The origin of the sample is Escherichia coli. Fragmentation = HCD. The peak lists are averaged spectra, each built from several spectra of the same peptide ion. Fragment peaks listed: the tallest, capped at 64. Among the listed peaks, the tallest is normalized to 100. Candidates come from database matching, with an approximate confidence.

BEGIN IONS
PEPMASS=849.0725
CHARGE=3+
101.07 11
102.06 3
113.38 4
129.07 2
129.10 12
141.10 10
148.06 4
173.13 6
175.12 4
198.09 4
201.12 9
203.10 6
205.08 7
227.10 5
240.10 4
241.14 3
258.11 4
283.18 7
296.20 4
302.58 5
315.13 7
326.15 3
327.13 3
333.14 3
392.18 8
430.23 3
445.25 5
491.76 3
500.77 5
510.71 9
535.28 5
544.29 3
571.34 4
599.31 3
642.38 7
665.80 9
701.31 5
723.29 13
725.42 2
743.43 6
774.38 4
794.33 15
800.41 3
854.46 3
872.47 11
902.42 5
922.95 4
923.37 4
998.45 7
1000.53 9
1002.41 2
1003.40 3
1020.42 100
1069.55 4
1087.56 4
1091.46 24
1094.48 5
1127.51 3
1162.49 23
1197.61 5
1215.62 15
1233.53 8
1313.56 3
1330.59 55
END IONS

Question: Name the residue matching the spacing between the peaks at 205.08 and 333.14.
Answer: The gap comes to 128.06. The residue that fits is glutamine (Q), residue mass 128.06.

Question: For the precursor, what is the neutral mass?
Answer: The expression (m/z − 1.00728) × 3 evaluates to 2544.196 Da.

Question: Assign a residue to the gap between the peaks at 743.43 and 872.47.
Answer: For a gap of 129.04, the match is glutamate (E), with residue mass 129.04.

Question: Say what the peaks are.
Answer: 148.06 = y1 +E; 205.08 = y2 +G; 333.14 = y3 +Q; 723.29 = y7; 794.33 = y8 +A; 923.37 = y9 +E; 1020.42 = y10 +P; 1091.46 = y11 +A; 1162.49 = y12 +A; 1233.53 = y13 +A; 1330.59 = y14 +P; 201.12 = b2 +LS; 571.34 = b5 +IKE; 642.38 = b6 +A; 743.43 = b7 +T; 872.47 = b8 +E; 1000.53 = b9 +Q; 500.77 = b9^2; 1087.56 = b10 +S; 544.29 = b10^2; 1215.62 = b11 +Q; 315.13 = y3-18; 1002.41 = y10-18; 1003.40 = y10-17; 1313.56 = y14-17; 296.20 = b3-18; 725.42 = b7-18; 854.46 = b8-18; 491.76 = b9-18^2; 1069.55 = b10-18; 535.28 = b10-18^2; 1197.61 = b11-18; 599.31 = b11-18^2; 173.13 = a2; 227.10 = int. PE; 240.10 = int. EQ-18; 258.11 = int. EQ; 430.23 = int. KEAT; 101.07 = immonium Q; 102.06 = immonium E

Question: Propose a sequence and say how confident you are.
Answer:
- LSIKEATEQSQPAAAPEAPAAEQGE with a sodium ion in place of a proton (+21.982 Da) (unlocalised) 99%

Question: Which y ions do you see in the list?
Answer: y1, y2, y3, y7, y8, y9, y10, y11, y12, y13 and y14.

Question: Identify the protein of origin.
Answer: Polyribonucleotide nucleotidyltransferase (pnp, P05055), residues 687 to 711.

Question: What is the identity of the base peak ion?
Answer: The signal at m/z 1020.42 corresponds to y10, namely the last 10 residues (PEAPAAEQGE), charge 1+.